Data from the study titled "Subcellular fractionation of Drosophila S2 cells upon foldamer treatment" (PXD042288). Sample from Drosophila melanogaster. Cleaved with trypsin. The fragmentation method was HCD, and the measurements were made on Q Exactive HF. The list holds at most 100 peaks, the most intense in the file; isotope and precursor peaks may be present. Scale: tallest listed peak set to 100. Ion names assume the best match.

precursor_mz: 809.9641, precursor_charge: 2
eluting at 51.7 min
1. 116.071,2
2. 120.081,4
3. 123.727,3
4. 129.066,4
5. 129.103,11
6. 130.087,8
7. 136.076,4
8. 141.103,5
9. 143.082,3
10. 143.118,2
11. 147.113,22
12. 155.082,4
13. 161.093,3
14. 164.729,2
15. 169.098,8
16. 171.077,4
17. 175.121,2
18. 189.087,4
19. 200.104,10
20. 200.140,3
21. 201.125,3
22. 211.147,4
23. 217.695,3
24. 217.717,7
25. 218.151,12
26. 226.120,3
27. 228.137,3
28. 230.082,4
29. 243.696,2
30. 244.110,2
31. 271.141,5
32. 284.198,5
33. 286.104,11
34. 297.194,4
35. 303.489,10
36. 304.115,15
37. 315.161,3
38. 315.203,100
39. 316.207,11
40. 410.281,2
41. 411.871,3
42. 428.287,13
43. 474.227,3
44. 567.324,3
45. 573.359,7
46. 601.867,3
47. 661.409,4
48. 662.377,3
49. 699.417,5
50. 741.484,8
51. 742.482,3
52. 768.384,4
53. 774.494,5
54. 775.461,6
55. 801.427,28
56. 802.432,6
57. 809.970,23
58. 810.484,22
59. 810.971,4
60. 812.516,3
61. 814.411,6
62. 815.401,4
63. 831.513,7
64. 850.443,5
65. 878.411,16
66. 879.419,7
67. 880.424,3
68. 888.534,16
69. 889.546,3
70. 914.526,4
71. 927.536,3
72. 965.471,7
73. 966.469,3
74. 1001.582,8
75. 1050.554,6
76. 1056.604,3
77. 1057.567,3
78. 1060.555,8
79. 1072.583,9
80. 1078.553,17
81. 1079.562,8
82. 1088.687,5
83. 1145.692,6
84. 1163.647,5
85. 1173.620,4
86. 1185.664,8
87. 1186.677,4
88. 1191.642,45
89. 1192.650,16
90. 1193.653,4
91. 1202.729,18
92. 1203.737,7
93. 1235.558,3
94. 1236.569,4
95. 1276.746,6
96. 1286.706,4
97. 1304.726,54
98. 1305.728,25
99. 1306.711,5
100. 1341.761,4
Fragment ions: 315.203 is y3, 1304.726 is b13, 1191.642 is b12, 1305.728 is b13+i, 147.113 is y1, 1202.729 is y12, 1078.553 is b11, 1192.650 is b12+i, 304.115 is b3, 428.287 is y4, 218.151 is y2, 316.207 is y3+i, 286.104 is b3-18, 129.103 is y1-18, 169.098 is int(PA), 1079.562 is b11+i, 741.484 is y7, 130.087 is y1-17, 1060.555 is b11-18, 965.471 is b10, 1203.737 is y12+i, 573.359 is y11^2, 1050.554 is a11, 1163.647 is a12, 1088.687 is y10, 141.103 is int(PA-28), 171.077 is b2-18, 1286.706 is b13-18, 211.147 is int(PL), 297.194 is y3-18, 189.087 is b2, 155.082 is int(GP), 1173.620 is b12-18, 1193.653 is b12+2i, 661.409 is int(PLHSLI), 200.140 is y2-18, 601.867 is y12^2, 966.469 is b10+i, 161.093 is a2, 742.482 is y7+i, 201.125 is y2-17, 410.281 is y4-18
Peptide matches:
#1 STDLGGPLHSLIIPAK - very high
PTMs: none; Chemical formula: C73H123N19O22; Precursor error: +2.9 ppm; Cleavages seen: 12 of 15; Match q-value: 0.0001; Source protein: diphthine methyl ester synthase (Dph5, Q8IN02); Position in protein: 242-257; Taxon: Drosophila melanogaster; Measured neutral mass: 1617.914 Da; Order not fixed by the main ion series: S1-T2, P7-H9